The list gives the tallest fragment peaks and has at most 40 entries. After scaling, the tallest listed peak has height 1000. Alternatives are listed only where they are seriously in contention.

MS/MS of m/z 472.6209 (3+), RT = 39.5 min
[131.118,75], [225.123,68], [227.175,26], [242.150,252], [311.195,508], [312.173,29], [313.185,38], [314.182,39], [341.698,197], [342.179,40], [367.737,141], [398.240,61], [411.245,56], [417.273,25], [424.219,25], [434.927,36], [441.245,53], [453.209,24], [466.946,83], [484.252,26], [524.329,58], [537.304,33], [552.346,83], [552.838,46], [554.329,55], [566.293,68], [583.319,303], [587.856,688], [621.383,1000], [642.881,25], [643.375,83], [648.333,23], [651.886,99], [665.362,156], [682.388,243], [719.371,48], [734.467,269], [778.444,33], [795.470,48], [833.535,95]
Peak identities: 411.245 -> y_3 | 524.329 -> y_4 | 621.383 -> y_5 | 311.195 -> y_5(2+) | 734.467 -> y_6 | 367.737 -> y_6(2+) | 833.535 -> y_7 | 417.273 -> y_7(2+) | 587.856 -> y_11(2+) | 651.886 -> y_12(2+) | 434.927 -> y_12(3+) | 242.150 -> b_2 | 313.185 -> b_3 | 484.252 -> b_5 | 583.319 -> b_6 | 682.388 -> b_7 | 795.470 -> b_8 | 643.375 -> y_12-NH3(2+) | 225.123 -> b_2-NH3 | 566.293 -> b_6-NH3 | 665.362 -> b_7-NH3 | 778.444 -> b_8-NH3 | 466.946 -> parent-NH3(3+) | 342.179 -> int. AGNV
Possible sequences: {"LQAGNVVLPLVHR": "very high, 99%"}
Modified residues: none | Formula: C64H110N20O16 | Calculated mass: 1414.8409 Da | Backbone bonds with an ion: 9 of 12 | Precursor neutral mass: 1414.841 Da

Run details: Sample conditions: run type: standard. How were the ions fragmented? By HCD. Material: synthetic peptides.